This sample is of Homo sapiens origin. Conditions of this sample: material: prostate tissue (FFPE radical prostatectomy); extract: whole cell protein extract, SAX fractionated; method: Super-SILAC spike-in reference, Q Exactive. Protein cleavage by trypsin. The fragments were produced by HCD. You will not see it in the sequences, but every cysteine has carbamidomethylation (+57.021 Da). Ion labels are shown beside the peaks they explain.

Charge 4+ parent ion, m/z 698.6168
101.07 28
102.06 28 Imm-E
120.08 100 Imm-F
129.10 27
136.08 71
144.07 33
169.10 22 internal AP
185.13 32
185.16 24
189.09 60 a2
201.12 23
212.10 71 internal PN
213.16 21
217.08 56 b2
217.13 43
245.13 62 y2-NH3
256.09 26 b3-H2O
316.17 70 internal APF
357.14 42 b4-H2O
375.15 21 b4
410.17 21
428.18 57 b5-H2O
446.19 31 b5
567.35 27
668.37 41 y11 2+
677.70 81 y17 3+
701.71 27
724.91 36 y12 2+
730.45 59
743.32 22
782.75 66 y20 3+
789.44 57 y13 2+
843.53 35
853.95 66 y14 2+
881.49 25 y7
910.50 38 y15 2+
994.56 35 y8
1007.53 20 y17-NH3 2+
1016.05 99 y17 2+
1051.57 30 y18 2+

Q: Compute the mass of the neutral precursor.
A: (m/z − 1.00728) × 4 = 2790.438 Da.

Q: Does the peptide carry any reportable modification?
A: No.

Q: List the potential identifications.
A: DTGTAPFAPNLEEINNILESKFKSR (confidence 99%)

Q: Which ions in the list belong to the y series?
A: y7, y8, y11, y12, y13, y14, y15, y17, y18 and y20.

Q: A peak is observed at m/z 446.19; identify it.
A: The identity of the m/z 446.19 peak is b5: the first 5 residues (DTGTA), charge 1+.

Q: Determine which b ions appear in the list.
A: b2, b4 and b5.